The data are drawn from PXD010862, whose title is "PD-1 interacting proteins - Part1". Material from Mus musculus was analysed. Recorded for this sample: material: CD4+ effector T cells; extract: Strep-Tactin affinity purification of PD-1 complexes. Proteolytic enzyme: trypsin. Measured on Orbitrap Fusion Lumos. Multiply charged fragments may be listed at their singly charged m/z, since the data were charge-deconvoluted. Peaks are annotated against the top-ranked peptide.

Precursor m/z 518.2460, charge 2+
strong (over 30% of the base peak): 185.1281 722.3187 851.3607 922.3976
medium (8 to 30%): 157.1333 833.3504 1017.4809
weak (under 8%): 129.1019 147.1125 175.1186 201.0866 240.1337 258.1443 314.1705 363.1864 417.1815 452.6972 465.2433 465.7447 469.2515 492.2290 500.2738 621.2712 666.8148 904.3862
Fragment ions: 147.1125 [y1+ +K], 363.1864 [y3+ +TD], 492.2290 [y4+ +E], 621.2712 [y5+ +E], 722.3187 [y6+ +T], 851.3607 [y7+ +E], 922.3976 [y8+ +A], 185.1281 [b2+ +LA], 314.1705 [b3+ +E], 129.1019 [y1-H2O+], 833.3504 [y7-H2O+], 417.1815 [y7-H2O++], 904.3862 [y8-H2O+], 452.6972 [y8-H2O++], 157.1333 [a2+], 201.0866 [internal-AE]
Match: LAETEETDK, probability 0.99
Calculated mass: 1034.4768 Da
Precursor mass error: +0.6 ppm
Intensity explained: 92%
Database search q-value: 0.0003
Protein: Transferrin receptor protein 1 (Tfrc, Q62351)
Neutral mass: 1034.477 Da
Order taken from the database: T7-D8